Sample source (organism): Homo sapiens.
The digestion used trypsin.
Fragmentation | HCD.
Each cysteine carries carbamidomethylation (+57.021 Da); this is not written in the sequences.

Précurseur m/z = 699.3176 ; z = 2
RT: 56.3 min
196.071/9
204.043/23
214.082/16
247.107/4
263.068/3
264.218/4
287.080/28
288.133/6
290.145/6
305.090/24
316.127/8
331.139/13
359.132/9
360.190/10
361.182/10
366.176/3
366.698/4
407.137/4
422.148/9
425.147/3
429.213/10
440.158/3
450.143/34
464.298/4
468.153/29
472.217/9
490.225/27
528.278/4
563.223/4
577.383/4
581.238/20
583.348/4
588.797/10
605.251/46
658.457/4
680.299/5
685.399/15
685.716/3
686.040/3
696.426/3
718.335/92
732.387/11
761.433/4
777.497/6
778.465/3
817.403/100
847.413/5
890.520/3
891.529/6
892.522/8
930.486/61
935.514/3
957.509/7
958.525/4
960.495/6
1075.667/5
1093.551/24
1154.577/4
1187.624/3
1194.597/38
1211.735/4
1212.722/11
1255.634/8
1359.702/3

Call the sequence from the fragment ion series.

With a charge of 2+, the precursor at m/z 699.3176 amounts to 1396.621 Da as a neutral molecule.

Take water plus a proton (19.018) as the start and read the y series from the C-terminus:
y2 290.145: +271.127 = tentatively D + R, order unknown
y3 361.182: +71.037 = A
y4 490.225: +129.043 = E
y5 605.251: +115.026 = D
y6 718.335: +113.084 = L/I
y7 817.403: +99.068 = V
y8 930.486: +113.083 = L/I
y9 1093.551: +163.065 = Y
y10 1194.597: +101.046 = T
Remainder from the last y ion to MH+: 203.03 = C(+57.02) with the terminal +43.01

b series from the N-terminal end, starting value H+ (1.007):
b1 204.043: +203.036 = C(+57.02) with the terminal +43.01
b2 305.090: +101.047 = T
b3 468.153: +163.063 = Y
b4 581.238: +113.085 = L/I
b5 680.299: +99.061 = V

Combined: [Carbamyl]-CTYLVLDEA[271.127]. These steps give only the mass of each gap. L = Leu or Ile.

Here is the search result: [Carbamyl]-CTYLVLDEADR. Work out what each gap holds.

271.127 Da is DR, whose residues add up to 271.128.
The peptide's calculated mass is 1396.629 Da.

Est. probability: 99%
Ions assigned: 817.403 y_7, 718.335 y_6, 930.486 y_8, 605.251 y_5, 1194.597 y_10, 450.143 b_3-H2O, 468.153 b_3, 287.080 b_2-H2O, 490.225 y_4, 1093.551 y_9, 305.090 b_2, 204.043 b_1, 581.238 b_4, 361.182 y_3, 588.797 y_10-H2O++, 472.217 y_4-H2O, 290.145 y_2, 680.299 b_5, 563.223 b_4-H2O, 440.158 a_3